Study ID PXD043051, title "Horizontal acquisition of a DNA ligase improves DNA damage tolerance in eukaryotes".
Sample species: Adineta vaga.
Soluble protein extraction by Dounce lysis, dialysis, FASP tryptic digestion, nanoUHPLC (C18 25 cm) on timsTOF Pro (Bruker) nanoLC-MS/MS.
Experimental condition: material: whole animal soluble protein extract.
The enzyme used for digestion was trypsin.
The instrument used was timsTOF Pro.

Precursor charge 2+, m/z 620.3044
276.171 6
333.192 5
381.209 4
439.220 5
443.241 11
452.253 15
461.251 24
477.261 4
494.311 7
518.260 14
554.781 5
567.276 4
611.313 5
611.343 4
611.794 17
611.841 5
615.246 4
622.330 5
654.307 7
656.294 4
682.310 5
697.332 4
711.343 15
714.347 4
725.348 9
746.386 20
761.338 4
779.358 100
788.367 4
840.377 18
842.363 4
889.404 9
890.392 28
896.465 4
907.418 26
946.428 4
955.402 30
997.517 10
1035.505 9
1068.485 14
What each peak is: y3 (381.209), y4 (452.253), y5 (567.276), y6 (682.310), y7 (779.358), y8 (907.418), y9 (1035.505), y9++ (518.260), b3 (333.192), b4 (461.251), b7 (788.367), b9 (946.428), y2-H2O (276.171), y7-H2O (761.338), y8-H2O (889.404), y8-NH3 (890.392), b4-H2O (443.241), b8-NH3 (842.363), p-NH3++ (611.794)
Leading candidate: GFKQPDDASFK (99%)
Formula: C56H82N14O18 | Calculated mass: 1238.5932 Da | Precursor mass error: +0.9 ppm | Share of listed intensity explained: 62% | Cleavages seen: 8 of 10 | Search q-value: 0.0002 | Precursor neutral mass: 1238.594 Da